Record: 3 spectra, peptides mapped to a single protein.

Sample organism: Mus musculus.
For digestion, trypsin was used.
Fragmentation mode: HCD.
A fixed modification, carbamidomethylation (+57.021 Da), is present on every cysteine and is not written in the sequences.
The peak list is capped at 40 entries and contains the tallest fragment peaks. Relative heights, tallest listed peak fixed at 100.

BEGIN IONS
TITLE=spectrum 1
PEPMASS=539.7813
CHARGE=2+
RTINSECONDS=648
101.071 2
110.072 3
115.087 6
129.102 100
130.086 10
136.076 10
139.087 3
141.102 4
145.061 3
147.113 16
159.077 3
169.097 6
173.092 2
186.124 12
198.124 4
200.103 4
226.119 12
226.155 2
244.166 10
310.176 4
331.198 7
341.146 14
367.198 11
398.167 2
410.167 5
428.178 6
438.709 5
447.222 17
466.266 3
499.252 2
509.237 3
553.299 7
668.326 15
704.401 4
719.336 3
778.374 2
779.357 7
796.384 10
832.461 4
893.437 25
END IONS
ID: GKPQDSVGYK
Probability: 99%
Other possibilities: none
Fragment annotation:
ion	m/z
y1-H2O+	129.102
y8+	893.437
y8++	447.222
y1+	147.113
y6+	668.326
PQD internal	341.146
PQ internal	226.119
b2+	186.124
y3+	367.198
y1-NH3+	130.086
imm. Y	136.076
y7+	796.384
y5+	553.299
y7-NH3+	779.357
PQDS internal	428.178
b2-NH3+	169.097
y8-NH3++	438.709
y2+	310.176
PQ-CO internal	198.124
b5-NH3+	509.237
y4+	466.266
KP internal	226.155
imm. Q	101.071
y7-H2O+	778.374

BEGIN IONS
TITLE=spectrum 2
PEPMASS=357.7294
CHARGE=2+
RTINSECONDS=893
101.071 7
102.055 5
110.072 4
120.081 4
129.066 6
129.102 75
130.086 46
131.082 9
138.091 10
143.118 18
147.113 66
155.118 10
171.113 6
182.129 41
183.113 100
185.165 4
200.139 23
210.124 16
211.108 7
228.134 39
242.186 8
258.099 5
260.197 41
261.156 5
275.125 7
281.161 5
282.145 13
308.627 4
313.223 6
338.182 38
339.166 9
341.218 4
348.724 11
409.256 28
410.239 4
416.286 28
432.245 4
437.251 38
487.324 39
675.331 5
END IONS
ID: QVAGVIK
Probability: 99%
Other possibilities: none
Fragment annotation:
ion	m/z
y1-H2O+	129.102
y1+	147.113
y1-NH3+	130.086
y2+	260.197
y5+	487.324
b2+	228.134
b4-H2O+	338.182
b5-H2O+	437.251
y4+	416.286
a2+	200.139
VA-CO internal	143.118
b2-H2O+	210.124
b3-NH3+	282.145
parent-H2O++	348.724
b4-NH3+	339.166
y2-H2O+	242.186
b2-NH3+	211.108
a1+	101.071
AG internal	129.066
VA internal	171.113
b3-H2O+	281.161
AGVI internal	341.218

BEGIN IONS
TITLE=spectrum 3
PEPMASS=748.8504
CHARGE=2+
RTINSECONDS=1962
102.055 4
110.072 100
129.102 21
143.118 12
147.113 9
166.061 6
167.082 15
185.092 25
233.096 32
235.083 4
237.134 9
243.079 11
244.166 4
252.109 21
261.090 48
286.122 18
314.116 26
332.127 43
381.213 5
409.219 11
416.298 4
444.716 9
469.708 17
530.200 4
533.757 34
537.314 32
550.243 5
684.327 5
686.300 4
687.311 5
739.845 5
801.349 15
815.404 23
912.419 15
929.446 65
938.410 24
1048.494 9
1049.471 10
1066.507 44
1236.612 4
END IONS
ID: EMAVHNYDRFSK
Probability: 99%
Other possibilities: none
Fragment annotation:
ion	m/z
imm. H	110.072
y7+	929.446
b2+	261.090
y8+	1066.507
b3+	332.127
y8++	533.757
y4+	537.314
a2+	233.096
b3-H2O+	314.116
y6+	815.404
y1-H2O+	129.102
HN internal	252.109
y7-NH3+	912.419
b2-H2O+	243.079
y8-NH3+	1049.471
y1+	147.113
y8-H2O+	1048.494
VH internal	237.134
b5-H2O+	550.243
y11++	684.327
y3+	381.213
parent-H2O++	739.845
HNYD internal	530.200
y10+	1236.612
a1+	102.055

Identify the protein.
Microsomal triglyceride transfer protein large subunit (Mttp, O08601).

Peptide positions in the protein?
GKPQDSVGYK (49-58), QVAGVIK (272-278), EMAVHNYDRFSK (598-609).

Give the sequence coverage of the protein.
The protein has 894 residues and they cover 29 of them (3%).